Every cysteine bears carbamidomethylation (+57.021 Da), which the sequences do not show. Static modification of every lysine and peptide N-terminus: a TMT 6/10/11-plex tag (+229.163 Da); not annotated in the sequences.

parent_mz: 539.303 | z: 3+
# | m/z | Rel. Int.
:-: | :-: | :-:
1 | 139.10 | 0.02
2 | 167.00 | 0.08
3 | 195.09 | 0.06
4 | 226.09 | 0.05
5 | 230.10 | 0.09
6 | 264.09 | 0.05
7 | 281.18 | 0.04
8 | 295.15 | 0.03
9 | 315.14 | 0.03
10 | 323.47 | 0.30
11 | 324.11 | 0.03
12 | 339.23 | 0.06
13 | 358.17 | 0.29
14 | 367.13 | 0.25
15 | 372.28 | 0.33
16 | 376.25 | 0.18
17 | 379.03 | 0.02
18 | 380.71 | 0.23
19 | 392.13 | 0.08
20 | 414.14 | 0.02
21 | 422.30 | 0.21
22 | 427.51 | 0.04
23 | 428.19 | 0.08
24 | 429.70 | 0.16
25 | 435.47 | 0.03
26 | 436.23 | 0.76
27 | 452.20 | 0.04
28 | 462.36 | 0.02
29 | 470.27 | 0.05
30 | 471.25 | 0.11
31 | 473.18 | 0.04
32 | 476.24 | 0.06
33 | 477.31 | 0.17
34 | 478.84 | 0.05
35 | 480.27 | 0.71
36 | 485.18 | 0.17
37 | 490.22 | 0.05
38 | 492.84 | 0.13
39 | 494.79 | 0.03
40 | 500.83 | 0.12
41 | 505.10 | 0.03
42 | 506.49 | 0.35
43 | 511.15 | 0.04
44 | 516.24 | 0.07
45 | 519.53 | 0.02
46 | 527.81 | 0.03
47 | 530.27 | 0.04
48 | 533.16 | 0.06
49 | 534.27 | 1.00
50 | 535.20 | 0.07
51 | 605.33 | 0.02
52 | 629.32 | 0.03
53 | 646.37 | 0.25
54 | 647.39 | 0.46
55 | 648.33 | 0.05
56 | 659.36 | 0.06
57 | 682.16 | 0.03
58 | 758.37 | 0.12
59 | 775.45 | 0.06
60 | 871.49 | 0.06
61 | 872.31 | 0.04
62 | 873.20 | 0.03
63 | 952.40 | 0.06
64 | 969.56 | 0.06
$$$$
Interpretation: HLPS(+79.97)PQLGTK
Probability correct: 0.99
PTMs: phosphorylation on S4
Chemical formula: C64[13C]8H121N16[15N]2O21P
Calculated mass: 1614.8900 Da
Intensity explained: 69%
Backbone bonds with an ion: 7 of 9
Protein: Pleckstrin homology domain-containing family A member 4 (PLEKHA4, Q9H4M7)
Protein positions: 572-581
Neutral mass: 1614.887 Da
Order not shown by the fragments: P3-P5
Fragment annotation:
339.23  a_1
358.17  y_1-H2O
367.13  b_1
372.28  b_5-H3PO4²⁺
376.25  y_1
428.19  y_6-NH3²⁺ or y_6-H2O²⁺
436.23  b_6-H3PO4²⁺
452.20  a_2
462.36  b_2-H2O
471.25  y_7-H3PO4²⁺
477.31  y_2
480.27  b_2
485.18  b_6²⁺
492.84  b_7-H3PO4²⁺
506.49  p-H3PO4³⁺
534.27  y_3
535.20  y_3 iso1
646.37  b_4-H3PO4
647.39  y_4
648.33  y_4 iso1
775.45  y_5
871.49  b_6-H3PO4
872.31  b_6-H3PO4 iso1
952.40  b_6-NH3
969.56  b_6

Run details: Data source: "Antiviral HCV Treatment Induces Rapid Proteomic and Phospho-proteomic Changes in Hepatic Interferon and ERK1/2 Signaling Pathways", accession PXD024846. Sample source (organism): Homo sapiens. The study asks how the liver proteome and phosphoproteome change when chronic hepatitis C is treated with direct-acting antivirals. Paired liver biopsies from 8 patients, taken before and immediately after treatment, were TMT-labelled and analysed for global proteins and phosphopeptides. Sample conditions: material: liver biopsy; clinical group: chronic hepatitis C virus infection; treatment: before and after direct-acting antiviral therapy mixed in TMT plex. The mass spectrometer was Orbitrap Fusion. The fragment scans are low resolution (about ±0.5 m/z).